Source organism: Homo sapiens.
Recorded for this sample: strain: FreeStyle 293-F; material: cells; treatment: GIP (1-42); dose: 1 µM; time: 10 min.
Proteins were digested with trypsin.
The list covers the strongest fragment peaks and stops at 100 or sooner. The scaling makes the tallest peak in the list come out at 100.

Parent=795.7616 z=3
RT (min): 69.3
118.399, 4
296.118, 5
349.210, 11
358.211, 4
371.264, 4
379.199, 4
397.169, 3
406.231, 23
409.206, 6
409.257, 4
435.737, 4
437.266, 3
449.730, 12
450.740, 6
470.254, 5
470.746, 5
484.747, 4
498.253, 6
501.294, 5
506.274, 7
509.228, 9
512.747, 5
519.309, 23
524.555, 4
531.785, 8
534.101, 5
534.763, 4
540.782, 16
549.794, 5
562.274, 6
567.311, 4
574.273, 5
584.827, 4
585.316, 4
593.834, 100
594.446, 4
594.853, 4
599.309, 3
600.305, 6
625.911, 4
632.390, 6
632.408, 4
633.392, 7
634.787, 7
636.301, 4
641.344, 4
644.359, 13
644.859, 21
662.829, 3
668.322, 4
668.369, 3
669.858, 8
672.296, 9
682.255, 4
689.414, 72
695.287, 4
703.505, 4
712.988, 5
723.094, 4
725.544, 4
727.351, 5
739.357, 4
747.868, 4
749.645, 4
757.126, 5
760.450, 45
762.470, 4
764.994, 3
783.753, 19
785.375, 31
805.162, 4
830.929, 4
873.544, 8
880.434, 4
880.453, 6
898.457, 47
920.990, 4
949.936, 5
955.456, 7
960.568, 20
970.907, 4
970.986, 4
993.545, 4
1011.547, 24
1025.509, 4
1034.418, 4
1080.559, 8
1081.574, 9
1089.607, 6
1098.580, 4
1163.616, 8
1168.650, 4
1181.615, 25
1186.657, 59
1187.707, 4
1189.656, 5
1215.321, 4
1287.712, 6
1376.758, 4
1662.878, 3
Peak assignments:
* 349.21 = y3
* 406.23 = y4
* 437.27 = y9²⁺
* 449.73 = b7²⁺
* 498.25 = int. PESLA
* 501.29 = y5-H2O
* 506.27 = b8²⁺
* 509.23 = b4
* 519.31 = y5
* 540.78 = b9-H2O²⁺
* 549.79 = b9²⁺
* 584.83 = y12-H2O²⁺
* 585.32 = y12-NH3²⁺
* 593.83 = y12²⁺
* 600.31 = b10²⁺
* 632.39 = y6
* 644.36 = y13²⁺
* 672.30 = b5
* 689.41 = y7
* 747.87 = b13-H2O²⁺
* 760.45 = y8
* 785.38 = b6
* 873.54 = y9
* 880.45 = b7-H2O
* 898.46 = b7
* 960.57 = y10
* 993.55 = b8-H2O
* 1011.55 = b8
* 1080.56 = b9-H2O
* 1089.61 = y11
* 1098.58 = b9
* 1168.65 = y12-H2O
* 1181.62 = b10-H2O
* 1186.66 = y12
* 1287.71 = y13
Putative peptide: EEHLYILISTPESLAGILGTTK
Probability: 99%
Modifications: none | Formula: C108H177N25O35 | Theoretical neutral mass: 2384.2839 Da | Backbone bonds with an ion: 16 of 21 | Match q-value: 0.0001 | Source protein: Melanoma-associated antigen D1 (MAGED1, Q9Y5V3) | Protein positions: 534-555 | Residues whose order the peaks leave open: E1-L4, T20-K22